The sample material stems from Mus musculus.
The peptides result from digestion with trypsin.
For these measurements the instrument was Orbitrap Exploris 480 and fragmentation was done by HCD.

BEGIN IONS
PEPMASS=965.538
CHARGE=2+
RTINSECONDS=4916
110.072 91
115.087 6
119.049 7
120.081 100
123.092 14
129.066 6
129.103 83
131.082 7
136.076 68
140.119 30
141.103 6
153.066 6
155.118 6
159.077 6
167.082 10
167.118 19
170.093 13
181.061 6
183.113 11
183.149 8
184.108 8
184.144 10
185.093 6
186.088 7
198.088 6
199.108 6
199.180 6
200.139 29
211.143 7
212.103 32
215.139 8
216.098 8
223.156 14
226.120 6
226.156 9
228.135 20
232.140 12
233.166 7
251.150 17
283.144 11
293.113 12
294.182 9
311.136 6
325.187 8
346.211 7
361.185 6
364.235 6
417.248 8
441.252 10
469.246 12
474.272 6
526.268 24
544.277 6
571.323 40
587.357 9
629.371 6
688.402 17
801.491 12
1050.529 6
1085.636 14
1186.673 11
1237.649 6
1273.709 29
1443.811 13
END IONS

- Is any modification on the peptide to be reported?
  Nope.

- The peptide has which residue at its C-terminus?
  K (lysine).

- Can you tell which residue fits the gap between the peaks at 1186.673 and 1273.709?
  They sit 87.036 apart, and that matches serine (S) (residue mass 87.032).

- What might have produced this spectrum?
  EPLFGISTGNIITGLAAGAK [secure, 99%]

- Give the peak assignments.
  120.08 -> imm F | 129.10 -> y1-18 | 199.11 -> a2 | 200.14 -> y2-18 | 346.21 -> y4 | 417.25 -> y5 | 469.25 -> b4-18 | 526.27 -> b5-18 | 544.28 -> b5 | 587.36 -> y7 | 688.40 -> y8 | 801.49 -> y9 | 1085.64 -> y12 | 1186.67 -> y13 | 1273.71 -> y14 | 1443.81 -> y16